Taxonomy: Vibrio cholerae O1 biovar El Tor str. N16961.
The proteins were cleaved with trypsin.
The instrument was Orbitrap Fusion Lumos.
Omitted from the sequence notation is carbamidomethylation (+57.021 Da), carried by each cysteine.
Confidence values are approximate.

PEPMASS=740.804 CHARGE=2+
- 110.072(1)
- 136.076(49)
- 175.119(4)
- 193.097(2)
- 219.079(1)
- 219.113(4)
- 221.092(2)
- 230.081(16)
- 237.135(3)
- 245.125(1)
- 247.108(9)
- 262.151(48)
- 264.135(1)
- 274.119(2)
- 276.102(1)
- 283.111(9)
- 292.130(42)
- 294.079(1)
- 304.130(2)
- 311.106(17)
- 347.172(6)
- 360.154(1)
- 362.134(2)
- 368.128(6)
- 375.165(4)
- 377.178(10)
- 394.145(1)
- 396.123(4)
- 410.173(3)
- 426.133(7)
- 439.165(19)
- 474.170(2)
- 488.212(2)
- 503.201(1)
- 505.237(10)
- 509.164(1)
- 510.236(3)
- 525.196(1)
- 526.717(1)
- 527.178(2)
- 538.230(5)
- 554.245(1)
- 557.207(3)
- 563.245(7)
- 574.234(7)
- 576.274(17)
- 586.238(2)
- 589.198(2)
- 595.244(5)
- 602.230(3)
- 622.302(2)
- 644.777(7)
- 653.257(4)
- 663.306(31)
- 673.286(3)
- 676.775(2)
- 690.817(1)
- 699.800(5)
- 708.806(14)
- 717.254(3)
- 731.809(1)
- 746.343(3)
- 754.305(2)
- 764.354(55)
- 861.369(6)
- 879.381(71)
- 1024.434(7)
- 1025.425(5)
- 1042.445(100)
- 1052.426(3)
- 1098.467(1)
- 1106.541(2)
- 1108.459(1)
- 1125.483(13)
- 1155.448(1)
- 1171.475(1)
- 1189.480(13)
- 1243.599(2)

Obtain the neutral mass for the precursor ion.
1479.593 Da [(m/z − 1.00728) × 2].

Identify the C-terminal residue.
R, that is, arginine.

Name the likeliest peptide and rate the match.
* AGYM(ox)YDTSAQDSR	near certain, 99%

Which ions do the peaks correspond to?
m/z 136.076: imm. Y
m/z 175.119: y1
m/z 193.097: internal-GY-CO
m/z 221.092: internal-GY
m/z 245.125: y2-NH3
m/z 262.151: y2
m/z 264.135: a3
m/z 274.119: b3-H2O
m/z 283.111: internal-YM(ox)-CO
m/z 292.130: b3
m/z 311.106: internal-YM(ox)
m/z 360.154: y3-NH3
m/z 368.128: internal-GYM(ox)
m/z 375.165: b4-CH4SO
m/z 377.178: y3
m/z 426.133: internal-M(ox)YD
m/z 439.165: b4
m/z 474.170: internal-YM(ox)Y
m/z 488.212: y4-NH3
m/z 505.237: y4
m/z 527.178: internal-M(ox)YDT
m/z 538.230: b5-CH4SO
m/z 563.245: y10-CH4SO++
m/z 574.234: a5
m/z 576.274: y5
m/z 586.238: y10-H2O++
m/z 589.198: internal-YM(ox)YD
m/z 595.244: y10++
m/z 602.230: b5
m/z 644.777: y11-CH4SO++
m/z 653.257: b6-CH4SO
m/z 663.306: y6
m/z 676.775: y11++
m/z 708.806: precursor-CH4SO++
m/z 717.254: b6
m/z 746.343: y7-H2O
m/z 754.305: b7-CH4SO
m/z 764.354: y7
m/z 861.369: y8-H2O
m/z 879.381: y8
m/z 1024.434: y9-H2O
m/z 1025.425: y9-NH3
m/z 1042.445: y9
m/z 1125.483: y10-CH4SO
m/z 1171.475: y10-H2O
m/z 1189.480: y10

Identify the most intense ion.
The ion y9 accounts for m/z 1042.445: the last 9 residues (YDTSAQDSR), charge 1+.